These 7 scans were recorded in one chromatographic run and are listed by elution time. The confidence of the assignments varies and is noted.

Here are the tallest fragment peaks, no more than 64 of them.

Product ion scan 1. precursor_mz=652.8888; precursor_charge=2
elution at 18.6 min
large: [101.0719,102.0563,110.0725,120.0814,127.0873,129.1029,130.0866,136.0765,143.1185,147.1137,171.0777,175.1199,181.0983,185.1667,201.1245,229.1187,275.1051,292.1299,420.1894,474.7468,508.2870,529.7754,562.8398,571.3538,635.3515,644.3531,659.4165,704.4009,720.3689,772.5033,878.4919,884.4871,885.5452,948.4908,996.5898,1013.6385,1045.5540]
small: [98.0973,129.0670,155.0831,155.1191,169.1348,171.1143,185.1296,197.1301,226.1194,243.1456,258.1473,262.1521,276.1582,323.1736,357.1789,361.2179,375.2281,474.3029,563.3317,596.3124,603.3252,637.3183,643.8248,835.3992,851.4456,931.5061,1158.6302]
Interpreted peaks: 147.1137: y1 +K, 659.4165: y5, 772.5033: y6 +I, 1013.6385: y8 +QL, 571.3538: y9²⁺ +Q, 292.1299: b2 +YQ, 420.1894: b3 +Q, 129.1029: y1-H2O, 130.0866: y1-NH3, 562.8398: y9-NH3²⁺, 275.1051: b2-NH3, 357.1789: internal ENL, 101.0719: immonium Q, 102.0563: immonium E, 136.0765: immonium Y
Ranked matches:
#1 YQQLIK[+28.0313]ENLK (confidence 85%)
Formula: C60H101N15O17 | Monoisotopic mass: 1303.7500 Da | Precursor error: +10.0 ppm | Backbone bonds with an ion: 6 of 9

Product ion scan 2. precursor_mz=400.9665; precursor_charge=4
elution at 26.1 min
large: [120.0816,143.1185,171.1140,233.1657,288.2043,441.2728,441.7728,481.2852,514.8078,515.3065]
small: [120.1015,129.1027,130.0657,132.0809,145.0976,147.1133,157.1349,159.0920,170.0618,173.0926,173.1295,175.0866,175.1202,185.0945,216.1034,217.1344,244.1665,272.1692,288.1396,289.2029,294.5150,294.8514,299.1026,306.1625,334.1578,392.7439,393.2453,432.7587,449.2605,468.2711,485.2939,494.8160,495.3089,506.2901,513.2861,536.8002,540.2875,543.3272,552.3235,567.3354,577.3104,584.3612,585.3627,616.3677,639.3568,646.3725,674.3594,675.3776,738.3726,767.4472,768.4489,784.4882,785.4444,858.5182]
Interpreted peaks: no assignments
Ranked matches: no reliable match

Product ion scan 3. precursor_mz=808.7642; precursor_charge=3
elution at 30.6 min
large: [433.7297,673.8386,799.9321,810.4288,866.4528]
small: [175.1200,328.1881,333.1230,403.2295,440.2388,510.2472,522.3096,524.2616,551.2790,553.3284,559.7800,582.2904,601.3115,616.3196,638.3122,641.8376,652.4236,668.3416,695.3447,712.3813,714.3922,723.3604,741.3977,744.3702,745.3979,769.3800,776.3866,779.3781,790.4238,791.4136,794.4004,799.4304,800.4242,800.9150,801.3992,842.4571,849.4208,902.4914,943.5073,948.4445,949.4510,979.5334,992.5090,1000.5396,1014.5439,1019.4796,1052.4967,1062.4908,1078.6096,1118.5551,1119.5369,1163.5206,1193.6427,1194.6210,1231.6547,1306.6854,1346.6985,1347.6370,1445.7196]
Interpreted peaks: 175.1200: y1 +R, 440.2388: y3 +HQ, 553.3284: y4 +I, 668.3416: y5 +D, 769.3800: y6 +T, 866.4528: y7 +P, 433.7297: y7²⁺, 979.5334: y8 +I, 1078.6096: y9 +V, 1193.6427: y10 +D, 1306.6854: y11 +L, 810.4288: y14²⁺ +E[+14.0157]AV, 333.1230: b4, 948.4445: b10, 1019.4796: b11 +A, 510.2472: b11²⁺, 1118.5551: b12 +V, 559.7800: b12²⁺, 1231.6547: b13 +L, 616.3196: b13²⁺, 673.8386: b14²⁺ +D, 1445.7196: b15 +V, 723.3604: b15²⁺, 849.4208: y7-NH3, 328.1881: internal VLD, 949.4510: b10+i
Ranked matches:
#1 AGGM[+15.9949]ATTGK[+14.0157]E[+14.0157]AVLDVIPTDIHQR (confidence 80%)

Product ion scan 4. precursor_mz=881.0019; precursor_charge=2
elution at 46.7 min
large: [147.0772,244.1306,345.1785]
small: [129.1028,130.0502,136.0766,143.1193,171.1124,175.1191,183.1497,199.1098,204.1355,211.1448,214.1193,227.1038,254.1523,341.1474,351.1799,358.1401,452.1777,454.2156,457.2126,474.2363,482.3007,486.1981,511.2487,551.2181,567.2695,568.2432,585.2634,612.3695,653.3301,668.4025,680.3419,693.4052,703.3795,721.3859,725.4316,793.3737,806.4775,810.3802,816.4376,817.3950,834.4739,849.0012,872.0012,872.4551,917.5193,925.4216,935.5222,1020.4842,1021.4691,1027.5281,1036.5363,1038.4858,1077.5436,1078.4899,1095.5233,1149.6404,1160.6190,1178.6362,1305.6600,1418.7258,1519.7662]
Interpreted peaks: 204.1355: y2 +GK, 680.3419: y6, 1036.5363: y10, 1149.6404: y11 +L, 612.3695: b5, 129.1028: y1-H2O, 254.1523: b2-H2O, 849.0012: p-CH4SO²⁺, 872.0012: p-H2O²⁺
Ranked matches:
#1 EK[+14.0157]IQVLGSLVSLEM[+15.9949]GK (confidence 25%)
#2 E[+14.0157]KIQVLGSLVSLEM[+15.9949]GK (confidence 5%)

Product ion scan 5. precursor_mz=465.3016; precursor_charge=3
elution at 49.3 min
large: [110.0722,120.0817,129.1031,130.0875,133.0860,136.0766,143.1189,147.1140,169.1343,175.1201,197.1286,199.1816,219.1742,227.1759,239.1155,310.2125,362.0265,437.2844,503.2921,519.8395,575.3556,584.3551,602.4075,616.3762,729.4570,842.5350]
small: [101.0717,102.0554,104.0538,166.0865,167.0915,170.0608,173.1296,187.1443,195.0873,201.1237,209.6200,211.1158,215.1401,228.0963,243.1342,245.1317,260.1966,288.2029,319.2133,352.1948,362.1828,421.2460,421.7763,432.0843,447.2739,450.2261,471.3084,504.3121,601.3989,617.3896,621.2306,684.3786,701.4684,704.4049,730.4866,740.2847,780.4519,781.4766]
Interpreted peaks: 175.1201: y1 +R, 503.2921: y4 +GK[+14.0157]E, 616.3762: y5 +L, 729.4570: y6 +L, 842.5350: y7 +L, 421.7763: y7²⁺, 471.3084: y8²⁺ +V, 519.8395: y9²⁺ +P, 584.3551: y10²⁺ +E, 227.1759: b2 +LL, 575.3556: y10-H2O²⁺, 199.1816: a2, 310.2125: internal PVL, 102.0554: immonium E
Ranked matches:
#1 LLEPVLLLGK[+14.0157]ER (confidence 65%)
#2 LLEPVLLLGKE[+14.0157]R (confidence 25%)

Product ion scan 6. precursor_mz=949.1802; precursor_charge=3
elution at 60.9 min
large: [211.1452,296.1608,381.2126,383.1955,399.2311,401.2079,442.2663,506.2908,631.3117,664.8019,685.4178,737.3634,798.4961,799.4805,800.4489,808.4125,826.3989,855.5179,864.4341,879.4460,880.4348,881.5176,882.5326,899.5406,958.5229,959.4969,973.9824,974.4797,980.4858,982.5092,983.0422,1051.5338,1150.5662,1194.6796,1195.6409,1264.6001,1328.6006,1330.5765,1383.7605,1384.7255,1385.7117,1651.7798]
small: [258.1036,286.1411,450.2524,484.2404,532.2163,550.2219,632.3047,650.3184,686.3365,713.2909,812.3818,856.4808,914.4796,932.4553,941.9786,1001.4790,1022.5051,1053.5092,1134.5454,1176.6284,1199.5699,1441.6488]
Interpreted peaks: 864.4341: y7, 1001.4790: y8 +H, 1328.6006: y11 +PDD, 664.8019: y11²⁺, 826.3989: y14²⁺ +PII, 973.9824: y17²⁺ +PPT, 798.4961: b7, 899.5406: b8 +T, 1194.6796: b11 +PPT, 1264.6001: y11-CH4SO, 211.1452: b2-NH3, 881.5176: b8-H2O, 799.4805: b15-NH3²⁺, 856.4808: b16-H2O²⁺, 983.0422: b18-NH3²⁺, 296.1608: internal TPP, 974.4797: y17²⁺+i
Ranked matches:
#1 K[+28.0313]AGWTIITPPTPIIPDDHPLWM[+15.9949]SSK (confidence 35%)

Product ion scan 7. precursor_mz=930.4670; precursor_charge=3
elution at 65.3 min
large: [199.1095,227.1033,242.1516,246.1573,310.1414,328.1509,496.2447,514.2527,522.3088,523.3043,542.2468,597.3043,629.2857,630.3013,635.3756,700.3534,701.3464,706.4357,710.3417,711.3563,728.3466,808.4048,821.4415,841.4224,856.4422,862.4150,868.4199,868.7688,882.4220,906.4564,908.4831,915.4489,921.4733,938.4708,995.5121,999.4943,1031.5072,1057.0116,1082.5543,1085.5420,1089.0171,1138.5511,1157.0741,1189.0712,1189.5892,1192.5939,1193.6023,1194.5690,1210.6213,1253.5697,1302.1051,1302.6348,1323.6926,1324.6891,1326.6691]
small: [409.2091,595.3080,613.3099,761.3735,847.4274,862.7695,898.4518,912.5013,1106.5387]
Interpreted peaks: no assignments
Ranked matches: no peptide assigned

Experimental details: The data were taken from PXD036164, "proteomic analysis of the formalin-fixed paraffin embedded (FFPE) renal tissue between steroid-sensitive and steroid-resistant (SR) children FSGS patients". Taxonomy: Homo sapiens. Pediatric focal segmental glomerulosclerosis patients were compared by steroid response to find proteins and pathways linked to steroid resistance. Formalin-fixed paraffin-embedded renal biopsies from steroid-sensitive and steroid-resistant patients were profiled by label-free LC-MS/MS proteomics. Experimental condition: material: kidney biopsy, formalin-fixed paraffin-embedded; clinical group: focal segmental glomerulosclerosis (children). Protein digestion was performed with trypsin. Fragmentation was carried out by HCD, with Q Exactive HF as the instrument.